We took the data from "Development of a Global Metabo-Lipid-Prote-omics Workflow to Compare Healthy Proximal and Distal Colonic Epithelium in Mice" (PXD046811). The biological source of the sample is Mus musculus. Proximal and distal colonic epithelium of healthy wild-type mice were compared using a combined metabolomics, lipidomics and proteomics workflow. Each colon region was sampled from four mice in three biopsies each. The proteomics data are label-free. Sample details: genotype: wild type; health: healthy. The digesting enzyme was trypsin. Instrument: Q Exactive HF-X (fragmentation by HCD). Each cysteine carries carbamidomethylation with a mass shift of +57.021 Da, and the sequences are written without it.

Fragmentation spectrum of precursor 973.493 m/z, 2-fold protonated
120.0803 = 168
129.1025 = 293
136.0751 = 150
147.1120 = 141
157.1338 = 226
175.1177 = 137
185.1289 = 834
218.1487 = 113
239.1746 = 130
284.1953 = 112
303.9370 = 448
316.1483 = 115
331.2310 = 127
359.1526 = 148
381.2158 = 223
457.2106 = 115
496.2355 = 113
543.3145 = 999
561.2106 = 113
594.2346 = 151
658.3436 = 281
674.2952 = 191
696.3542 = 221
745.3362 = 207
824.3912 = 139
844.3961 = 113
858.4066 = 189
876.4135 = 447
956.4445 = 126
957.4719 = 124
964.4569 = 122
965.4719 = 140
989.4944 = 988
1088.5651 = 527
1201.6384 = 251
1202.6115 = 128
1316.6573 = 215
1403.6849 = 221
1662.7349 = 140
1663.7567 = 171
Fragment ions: 147.1120 = y1 +K, 331.2310 = y3 +AL, 543.3145 = y5 +PD, 658.3436 = y6 +D, 876.4135 = y7 +W(diox), 989.4944 = y8 +I, 1088.5651 = y9 +V, 1201.6384 = y10 +L, 1316.6573 = y11 +D, 185.1289 = b2 +IA, 284.1953 = b3 +V, 745.3362 = b8, 858.4066 = b9 +L, 957.4719 = b10 +V, 1403.6849 = b13 +IW(diox)D, 129.1025 = y1-18, 157.1338 = a2, 316.1483 = int(SDL)
Match: IAVGSDSDLVIW(diox)DPDALK - very likely
Modifications: dioxidation on W12
Molecular formula: C86H136N20O31
Monoisotopic mass: 1944.9680 Da
Bonds covered: 11 of 17
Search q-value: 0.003
Protein's organism: Mus musculus
Order taken from the database: I1-A2, G4-S7, P14-D15, A16-L17